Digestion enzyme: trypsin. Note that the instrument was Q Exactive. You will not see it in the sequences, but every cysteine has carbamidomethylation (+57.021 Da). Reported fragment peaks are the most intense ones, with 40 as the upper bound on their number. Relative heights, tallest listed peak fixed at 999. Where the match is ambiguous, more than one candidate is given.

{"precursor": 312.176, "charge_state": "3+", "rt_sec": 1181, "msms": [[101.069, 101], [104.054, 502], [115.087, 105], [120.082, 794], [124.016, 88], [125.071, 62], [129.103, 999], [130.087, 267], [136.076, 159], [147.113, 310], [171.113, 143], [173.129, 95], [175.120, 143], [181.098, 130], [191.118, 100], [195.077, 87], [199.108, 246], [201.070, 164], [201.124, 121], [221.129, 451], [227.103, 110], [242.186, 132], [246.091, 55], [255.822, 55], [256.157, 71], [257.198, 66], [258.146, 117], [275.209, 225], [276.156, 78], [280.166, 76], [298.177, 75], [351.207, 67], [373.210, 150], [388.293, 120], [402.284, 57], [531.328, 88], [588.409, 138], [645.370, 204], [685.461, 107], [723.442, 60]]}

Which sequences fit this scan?
AAFNEVKR (0.98)

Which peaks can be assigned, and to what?
115.087 [a2], 120.082 [immonium F], 125.071 [b2-H2O], 175.120 [y1], 402.284 [y3], 531.328 [y4], 645.370 [y5]

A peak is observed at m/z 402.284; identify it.
The peak at m/z 402.284 comes from y3, that is, the last 3 residues (VKR), charge 1+.